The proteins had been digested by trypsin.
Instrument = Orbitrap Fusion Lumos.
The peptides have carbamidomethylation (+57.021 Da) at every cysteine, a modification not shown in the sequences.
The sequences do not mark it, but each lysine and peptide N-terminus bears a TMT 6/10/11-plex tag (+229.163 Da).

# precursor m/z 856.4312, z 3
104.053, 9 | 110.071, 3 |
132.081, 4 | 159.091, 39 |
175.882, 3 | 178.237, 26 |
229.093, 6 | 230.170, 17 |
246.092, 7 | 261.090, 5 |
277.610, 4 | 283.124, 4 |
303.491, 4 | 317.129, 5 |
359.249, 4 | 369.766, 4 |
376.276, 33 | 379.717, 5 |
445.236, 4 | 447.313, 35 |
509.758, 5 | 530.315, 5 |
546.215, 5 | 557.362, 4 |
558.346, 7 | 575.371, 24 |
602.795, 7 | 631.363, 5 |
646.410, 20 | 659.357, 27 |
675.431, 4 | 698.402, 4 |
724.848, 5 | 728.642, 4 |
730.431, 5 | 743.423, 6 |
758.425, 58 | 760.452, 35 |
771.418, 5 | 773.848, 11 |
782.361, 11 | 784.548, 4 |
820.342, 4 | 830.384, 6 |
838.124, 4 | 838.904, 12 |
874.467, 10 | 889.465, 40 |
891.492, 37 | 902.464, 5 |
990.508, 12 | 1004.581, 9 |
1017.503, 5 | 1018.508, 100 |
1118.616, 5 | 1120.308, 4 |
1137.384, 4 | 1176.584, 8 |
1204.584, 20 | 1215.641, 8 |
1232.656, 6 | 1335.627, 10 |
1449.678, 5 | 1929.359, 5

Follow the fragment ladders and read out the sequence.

Precursor m/z 856.4312, charge 3+, neutral mass 2566.272 Da.

y ladder, starting at 19.018 for water plus a proton, read from the C-terminus:
y1 376.276: +357.258 = K(+229.16)
y2 447.313: +71.037 = A
y3 575.371: +128.058 = Q
y4 646.410: +71.039 = A
y5 760.452: +114.042 = N
y6 891.492: +131.040 = M
y7 1004.581: +113.089 = L/I
y8 1118.616: +114.035 = N
y9 1232.656: +114.040 = N
Delta (MH+ - last y): 1334.62 = unidentified residues

We read the b series from the N-terminus, starting from a proton (1.007):
b? 530.315: +529.308 = unidentified residues
b? 659.357: +129.042 = E
b? 758.425: +99.068 = V
b? 889.465: +131.040 = M
b? 1018.508: +129.043 = E
b? 1204.584: +186.076 = W
b? 1335.627: +131.043 = M
b? 1449.678: +114.051 = N

Combined: [529.308 Da]EVMEWMNNLMNAQAK. These steps give only the mass of each gap. L = Leu or Ile.

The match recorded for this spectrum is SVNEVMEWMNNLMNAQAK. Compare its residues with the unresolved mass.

529.308: (+229.16)-SVN, 529.306 by calculation
The peptide's calculated mass is 2566.275 Da.

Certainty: very high, 99%
Explained peaks: 104.053 = imm(M); 159.091 = imm(W); 229.093 = NN internal; 230.170 = whole tag; 246.092 = MN internal; 261.090 = ME internal; 317.129 = MNA internal; 359.249 = y1-NH3; 376.276 = y1; 447.313 = y2; 530.315 = b3; 546.215 = WMNN internal; 557.362 = y3-H2O; 558.346 = y3-NH3; 575.371 = y3; 631.363 = a4; 646.410 = y4; 659.357 = b4; 730.431 = a5; 743.423 = y5-NH3; 758.425 = b5; 760.452 = y5; 874.467 = y6-NH3; 889.465 = b6; 891.492 = y6; 990.508 = a7; 1004.581 = y7; 1018.508 = b7; 1118.616 = y8; 1204.584 = b8; 1215.641 = y9-NH3; 1232.656 = y9; 1335.627 = b9; 1449.678 = b10